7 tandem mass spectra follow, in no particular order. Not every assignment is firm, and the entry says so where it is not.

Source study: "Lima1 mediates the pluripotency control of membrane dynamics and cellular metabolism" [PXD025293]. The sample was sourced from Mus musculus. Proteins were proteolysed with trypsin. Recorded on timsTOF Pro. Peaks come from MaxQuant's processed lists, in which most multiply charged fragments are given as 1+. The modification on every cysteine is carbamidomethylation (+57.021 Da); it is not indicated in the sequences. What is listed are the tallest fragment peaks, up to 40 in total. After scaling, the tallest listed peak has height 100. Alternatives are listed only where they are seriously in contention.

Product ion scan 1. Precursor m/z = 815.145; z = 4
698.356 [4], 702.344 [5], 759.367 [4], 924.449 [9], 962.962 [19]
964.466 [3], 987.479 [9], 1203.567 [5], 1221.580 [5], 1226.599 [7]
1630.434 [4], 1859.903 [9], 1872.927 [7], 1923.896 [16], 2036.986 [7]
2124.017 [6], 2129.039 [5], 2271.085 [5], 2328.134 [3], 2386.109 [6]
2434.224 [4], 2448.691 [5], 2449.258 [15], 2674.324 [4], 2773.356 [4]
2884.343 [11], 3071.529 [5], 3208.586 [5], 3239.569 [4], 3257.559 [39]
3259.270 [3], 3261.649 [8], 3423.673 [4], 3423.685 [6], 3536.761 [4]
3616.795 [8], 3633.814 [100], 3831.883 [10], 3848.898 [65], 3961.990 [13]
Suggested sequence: PYGPTSVGLDFSLPGM[Oxidation]EHVYGIPEHADSLR
Assignment confidence: 70%
Could also be: PYGPTSVGLDFSLP[Oxidation]GMEHVYGIPEHADSLR, probability 15%
Annotation under the best match: 3257.559 -> precursor | 1923.896 -> y17 | 1859.903 -> y17-CH4SO | 924.449 -> y8 | 987.479 -> b10 | 2036.986 -> y18 | 2124.017 -> y19 | 2386.109 -> y21 | 1221.580 -> b12 | 702.344 -> b7 | 1203.567 -> b12-H2O | 2271.085 -> y20 | 698.356 -> y6 | 759.367 -> b8

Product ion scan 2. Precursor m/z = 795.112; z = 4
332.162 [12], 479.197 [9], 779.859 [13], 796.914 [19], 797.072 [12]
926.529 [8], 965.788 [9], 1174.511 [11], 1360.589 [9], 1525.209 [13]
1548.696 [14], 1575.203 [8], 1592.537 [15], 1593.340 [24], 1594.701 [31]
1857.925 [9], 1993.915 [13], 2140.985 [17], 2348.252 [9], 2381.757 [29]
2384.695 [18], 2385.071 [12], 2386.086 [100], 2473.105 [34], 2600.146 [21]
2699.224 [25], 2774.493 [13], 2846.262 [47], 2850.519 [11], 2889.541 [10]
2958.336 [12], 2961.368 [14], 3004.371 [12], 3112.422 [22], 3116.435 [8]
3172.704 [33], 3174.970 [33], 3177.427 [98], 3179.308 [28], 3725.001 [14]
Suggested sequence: MAIM[Dioxidation]VQSPM[Oxidation]FDGKVPHWYHFSCFWK
Assignment confidence: 25%
Could also be: M[Dioxidation]AIMVQSPM[Oxidation]FDGKVPHWYHFSCFWK, probability 10%
Annotation under the best match: 3177.427 -> precursor | 1594.701 -> y11 | 2699.224 -> y21 | 2600.146 -> y20 | 2140.985 -> y16 | 1993.915 -> y15 | 2385.071 -> y18 | 2958.336 -> y23-NH3 | 1174.511 -> y8 | 479.197 -> b4 | 1360.589 -> y9

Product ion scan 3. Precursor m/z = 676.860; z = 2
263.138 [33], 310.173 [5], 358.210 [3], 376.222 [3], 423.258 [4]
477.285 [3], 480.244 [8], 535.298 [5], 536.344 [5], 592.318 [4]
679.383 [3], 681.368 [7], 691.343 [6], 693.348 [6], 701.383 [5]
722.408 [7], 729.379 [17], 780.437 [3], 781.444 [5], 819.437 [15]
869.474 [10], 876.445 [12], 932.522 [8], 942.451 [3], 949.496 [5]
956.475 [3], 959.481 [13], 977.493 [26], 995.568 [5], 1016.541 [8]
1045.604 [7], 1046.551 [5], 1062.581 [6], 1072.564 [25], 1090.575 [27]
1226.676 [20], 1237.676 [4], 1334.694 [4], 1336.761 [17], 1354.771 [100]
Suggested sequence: NGLLHGHFTLPF
Assignment confidence: 99%
Annotation: 263.138 -> y2 | 1090.575 -> b10 | 977.493 -> b9 | 1072.564 -> b10-H2O | 729.379 -> b7 | 959.481 -> b9-H2O | 876.445 -> b8 | 480.244 -> b9-H2O++ | 1062.581 -> a10 | 701.383 -> a7 | 535.298 -> b5 | 949.496 -> a9 | 592.318 -> b6 | 376.222 -> y3 | 358.210 -> y3-H2O

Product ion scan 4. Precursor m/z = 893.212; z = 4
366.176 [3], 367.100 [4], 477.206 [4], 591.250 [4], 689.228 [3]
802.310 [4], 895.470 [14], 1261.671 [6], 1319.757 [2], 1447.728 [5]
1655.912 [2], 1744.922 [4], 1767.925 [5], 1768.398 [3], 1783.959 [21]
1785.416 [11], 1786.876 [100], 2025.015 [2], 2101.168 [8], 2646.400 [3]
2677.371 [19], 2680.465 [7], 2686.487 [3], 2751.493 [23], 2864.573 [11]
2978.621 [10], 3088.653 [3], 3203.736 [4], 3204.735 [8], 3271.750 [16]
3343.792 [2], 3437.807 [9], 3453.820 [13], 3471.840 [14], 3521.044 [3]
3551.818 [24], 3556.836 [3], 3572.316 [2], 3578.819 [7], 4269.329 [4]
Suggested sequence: QAS[Phospho]PQNLGSSGLLHPQM[Oxidation]SPLLHSLVGQHILSVK
Assignment confidence: 55%
Annotation: 2751.493 -> y26 | 2864.573 -> y27 | 1785.416 -> precursor++ | 2978.621 -> y28 | 3204.735 -> y30 M+1 | 802.310 -> b7-NH3 | 3203.736 -> y30 | 367.100 -> b3 | 689.228 -> b6-NH3 | 366.176 -> b4-H3PO4 | 3088.653 -> y29-H2O | 3343.792 -> y32-H3PO4

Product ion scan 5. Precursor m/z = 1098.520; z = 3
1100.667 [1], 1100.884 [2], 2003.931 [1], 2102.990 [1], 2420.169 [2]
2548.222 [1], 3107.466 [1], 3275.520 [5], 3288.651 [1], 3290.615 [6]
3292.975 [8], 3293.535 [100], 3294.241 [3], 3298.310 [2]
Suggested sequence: ADQCTGLQGFLVFHSFGGGTGSGFTSLLM[Oxidation]ER
Assignment confidence: 60%
Annotation: 3293.535 -> precursor | 2420.169 -> y23 | 2102.990 -> y20 | 2003.931 -> y19 | 2548.222 -> y24 | 3107.466 -> y29

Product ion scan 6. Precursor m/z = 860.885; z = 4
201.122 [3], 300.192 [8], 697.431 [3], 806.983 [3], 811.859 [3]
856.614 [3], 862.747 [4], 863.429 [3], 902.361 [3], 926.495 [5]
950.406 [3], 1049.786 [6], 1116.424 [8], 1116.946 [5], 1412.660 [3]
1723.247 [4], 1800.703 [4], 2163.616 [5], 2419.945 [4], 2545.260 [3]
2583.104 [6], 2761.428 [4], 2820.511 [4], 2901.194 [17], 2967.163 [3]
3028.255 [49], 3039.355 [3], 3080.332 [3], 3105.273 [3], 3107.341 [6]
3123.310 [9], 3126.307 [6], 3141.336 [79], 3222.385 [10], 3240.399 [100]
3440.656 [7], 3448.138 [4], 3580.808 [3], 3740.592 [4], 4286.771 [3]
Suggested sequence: SLVLQRPQTWGDCVTWACHHWHTQYCN
Assignment confidence: 90%
Annotation: 3240.399 -> y25 | 3141.336 -> y24 | 3028.255 -> y23 | 3222.385 -> y25-H2O | 3123.310 -> y24-H2O | 1116.424 -> y17++ | 300.192 -> b3 | 1800.703 -> y13 | 201.122 -> b2 | 856.614 -> precursor-NH3++++ | 950.406 -> y14++ | 697.431 -> b6

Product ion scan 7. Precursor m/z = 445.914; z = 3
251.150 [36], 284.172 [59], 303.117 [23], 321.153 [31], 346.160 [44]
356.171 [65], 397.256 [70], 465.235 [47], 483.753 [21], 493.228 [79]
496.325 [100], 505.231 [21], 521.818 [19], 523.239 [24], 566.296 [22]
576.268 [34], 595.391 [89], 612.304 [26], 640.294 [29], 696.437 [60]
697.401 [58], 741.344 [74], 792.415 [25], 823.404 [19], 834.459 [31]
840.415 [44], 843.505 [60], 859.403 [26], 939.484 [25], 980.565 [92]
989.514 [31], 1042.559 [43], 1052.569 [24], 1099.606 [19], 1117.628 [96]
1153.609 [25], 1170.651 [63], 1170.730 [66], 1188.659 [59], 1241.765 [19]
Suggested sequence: FAHHFTVVLHK
Assignment confidence: 99%
Annotation: 496.325 -> y4 | 1117.628 -> y9 | 980.565 -> y8 | 595.391 -> y5 | 493.228 -> b4 | 741.344 -> b6 | 397.256 -> y3 | 356.171 -> b3 | 1170.651 -> y10-H2O | 843.505 -> y7 | 696.437 -> y6 | 1188.659 -> y10 | 284.172 -> y2 | 465.235 -> a4 | 346.160 -> int. AHH | 840.415 -> b7 | 251.150 -> int. LH | 640.294 -> b5 | 612.304 -> a5 | 939.484 -> b8 | 523.239 -> int. HHFT | 1052.569 -> b9 | 1099.606 -> y9-H2O